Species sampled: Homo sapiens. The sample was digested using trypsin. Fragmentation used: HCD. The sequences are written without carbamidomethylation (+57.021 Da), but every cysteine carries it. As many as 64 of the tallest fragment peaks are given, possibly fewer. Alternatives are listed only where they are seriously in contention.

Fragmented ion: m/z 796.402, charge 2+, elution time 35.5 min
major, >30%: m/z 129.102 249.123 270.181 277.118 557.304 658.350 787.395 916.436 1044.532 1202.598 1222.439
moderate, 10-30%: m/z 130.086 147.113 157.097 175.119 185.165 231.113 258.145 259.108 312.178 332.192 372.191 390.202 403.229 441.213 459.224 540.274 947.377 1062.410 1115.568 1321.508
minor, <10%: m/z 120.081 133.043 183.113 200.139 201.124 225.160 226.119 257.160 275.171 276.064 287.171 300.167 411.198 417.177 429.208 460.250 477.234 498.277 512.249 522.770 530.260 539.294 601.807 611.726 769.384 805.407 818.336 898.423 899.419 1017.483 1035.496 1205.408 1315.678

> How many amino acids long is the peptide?
Number of residues: 15.

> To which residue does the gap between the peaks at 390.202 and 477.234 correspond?
The spacing comes out at 87.032. That corresponds to serine (S), residue mass 87.032.

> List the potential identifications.
EFLSAKEETPGAGQK, 99%

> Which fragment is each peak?
120.081 (F immonium); 129.102 (y1-H2O); 130.086 (y1-NH3); 147.113 (y1); 183.113 (int. LS-H2O); 200.139 (int. AK); 201.124 (int. LS); 226.119 (int. PGA); 249.123 (a2); 257.160 (y2-H2O); 258.145 (y2-NH3); 259.108 (b2-H2O); 275.171 (y2); 277.118 (b2); 287.171 (int. SAK); 332.192 (y3); 372.191 (b3-H2O); 390.202 (b3); 403.229 (y4); 411.198 (int. PGAGQ); 459.224 (b4-H2O); 460.250 (y5); 477.234 (b4); 522.770 (y10(2+)); 530.260 (b5-H2O); 540.274 (y6-NH3); 557.304 (y6); 601.807 (y12(2+)); 658.350 (y7); 769.384 (y8-H2O); 787.395 (y8); 805.407 (b7); 898.423 (y9-H2O); 916.436 (y9); 1017.483 (b9-H2O); 1035.496 (b9); 1044.532 (y10); 1115.568 (y11); 1202.598 (y12); 1315.678 (y13)

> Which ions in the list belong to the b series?
b2, b3, b4, b7 and b9.

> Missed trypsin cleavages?
1 altogether: after K6.